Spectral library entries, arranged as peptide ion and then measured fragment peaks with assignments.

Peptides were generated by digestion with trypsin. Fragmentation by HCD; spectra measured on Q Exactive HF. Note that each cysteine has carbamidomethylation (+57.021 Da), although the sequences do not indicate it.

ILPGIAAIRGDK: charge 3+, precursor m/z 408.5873
120.081=29 127.087=12 129.102=21 [y1-18] 130.086=14 [y1-17] 136.076=27 143.118=34 147.113=23 [y1] 155.081=56
157.134=10 159.092=11 169.061=12 170.060=10 171.113=10 175.119=32 185.128=6 187.071=11
199.181=68 [a2] 201.124=10 215.139=11 217.137=6 227.176=16 [b2] 243.133=6 244.166=12 246.127=7
254.150=15 260.197=6 268.166=15 [int LPG] 288.203=100 403.230=52 516.315=36 518.304=9 533.282=6
588.351=7 [y5] 602.326=6 631.340=7 659.382=15 [y6] 686.429=6 730.420=36 [y7] 843.510=8 [y8] 900.527=22 [y9]
How sure: near certain

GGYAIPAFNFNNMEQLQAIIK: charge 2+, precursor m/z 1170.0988
120.081=6 [imm F] 129.102=6 [y1-18] 136.076=49 [imm Y] 141.102=7 [int PA-28] 147.113=10 [y1] 157.133=5 169.097=15 [int PA] 260.197=12 [y2]
262.119=4 [int FN] 278.114=80 [b3] 303.171=4 304.130=6 316.166=7 [int PAF] 321.156=32 [a4] 346.177=9 349.151=100 [b4]
373.281=5 [y3] 417.214=11 430.209=9 [int PAFN] 434.241=20 [a5] 444.318=10 [y4] 446.205=4 462.236=8 [b5] 572.378=8 [y5]
577.278=6 [int PAFNF] 685.462=8 [y6] 788.338=5 813.522=8 [y7] 939.486=8 [y16^2] 942.563=10 [y8] 1065.446=6 1073.603=7 [y9]
1187.648=7 [y10] 1193.507=7 1301.687=10 [y11] 1306.588=7 1448.760=7 [y12] 1505.688=5 1562.801=8 [y13] 1877.964=28 [y16]
How sure: near certain

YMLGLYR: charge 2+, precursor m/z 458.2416
120.081=6 129.102=2 136.076=100 [imm Y] 143.118=6 [int LG-28] 147.044=3 147.113=1 158.092=4 [y1-17] 164.071=3
169.133=1 171.113=3 [int LG] 174.091=7 175.119=19 [y1] 185.165=1 200.139=2 206.092=2 217.137=5 [int ML-28]
219.113=86 219.133=2 222.095=1 228.642=2 245.131=2 [int ML] 247.108=2 267.116=53 [a2] 278.150=1
284.196=3 [int LGL] 295.111=7 [b2] 302.154=1 [int MLG] 321.156=8 [y2-17] 338.184=3 [y2] 419.266=1 434.239=1 [y3-17] 451.267=2 [y3]
491.261=1 [y4-17] 508.288=26 [y4] 604.354=2 621.372=45 [y5] 752.413=13 [y6]
How sure: near certain